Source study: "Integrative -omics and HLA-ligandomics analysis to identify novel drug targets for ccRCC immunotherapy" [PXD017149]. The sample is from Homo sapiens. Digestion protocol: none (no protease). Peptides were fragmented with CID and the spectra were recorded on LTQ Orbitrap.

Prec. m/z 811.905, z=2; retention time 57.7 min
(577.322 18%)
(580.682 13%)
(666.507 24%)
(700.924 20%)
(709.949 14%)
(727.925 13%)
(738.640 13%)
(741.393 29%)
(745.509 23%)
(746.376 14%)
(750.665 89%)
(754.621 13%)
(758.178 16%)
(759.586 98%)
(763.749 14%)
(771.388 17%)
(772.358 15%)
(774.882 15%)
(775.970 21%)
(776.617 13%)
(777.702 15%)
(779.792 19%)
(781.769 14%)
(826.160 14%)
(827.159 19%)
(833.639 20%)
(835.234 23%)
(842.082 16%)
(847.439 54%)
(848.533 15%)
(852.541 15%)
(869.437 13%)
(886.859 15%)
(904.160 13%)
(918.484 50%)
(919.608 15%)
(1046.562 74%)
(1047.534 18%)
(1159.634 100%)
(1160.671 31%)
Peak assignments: 746.376 internal-PESRYL | 847.439 b7 | 918.484 b8 | 1046.562 b9 | 1159.634 b10
ID: TPESRYLAQIGDSVS
How sure: highly likely, 90%
Modifications: none
Formula: C69H111N19O26
Monoisotopic mass: 1621.7948 Da
Explained intensity: 28%
Bond coverage: 4 of 14
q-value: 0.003
Source protein: Vascular cell adhesion protein 1 (VCAM1, P19320)
Protein positions: 30-44
Observed mass: 1621.795 Da
Order taken from the database: T1-L7, G11-S15